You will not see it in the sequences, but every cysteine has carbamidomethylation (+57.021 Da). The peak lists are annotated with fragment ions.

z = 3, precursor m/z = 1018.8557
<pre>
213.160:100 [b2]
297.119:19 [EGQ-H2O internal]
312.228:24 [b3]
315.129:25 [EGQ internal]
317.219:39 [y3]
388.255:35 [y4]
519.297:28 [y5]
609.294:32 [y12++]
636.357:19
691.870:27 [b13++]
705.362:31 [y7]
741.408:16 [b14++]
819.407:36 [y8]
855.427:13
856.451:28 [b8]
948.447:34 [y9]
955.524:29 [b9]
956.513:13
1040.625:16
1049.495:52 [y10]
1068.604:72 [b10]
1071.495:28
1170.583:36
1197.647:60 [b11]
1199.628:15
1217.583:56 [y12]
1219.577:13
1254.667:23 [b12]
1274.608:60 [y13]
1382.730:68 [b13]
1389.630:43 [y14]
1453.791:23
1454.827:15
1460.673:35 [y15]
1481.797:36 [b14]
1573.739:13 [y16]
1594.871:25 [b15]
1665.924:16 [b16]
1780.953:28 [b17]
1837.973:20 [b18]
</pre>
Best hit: VIVSEGDRVIEGQVLADGPATENGEMALGK - 99%
Mods: none; Elemental formula: C129H216N36O47S; Explained intensity: 85%; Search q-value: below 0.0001; Observed mass: 3053.545 Da; Stretches of unproven order: V1-I2, S4-R8, P19-A20, G24-E25, L28-K30

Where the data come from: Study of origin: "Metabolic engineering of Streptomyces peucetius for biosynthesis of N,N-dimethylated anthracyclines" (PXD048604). Taxon: Streptomyces peucetius subsp. caesius. The digestion used trypsin. MS instrument: Q Exactive HF | fragmentation: HCD.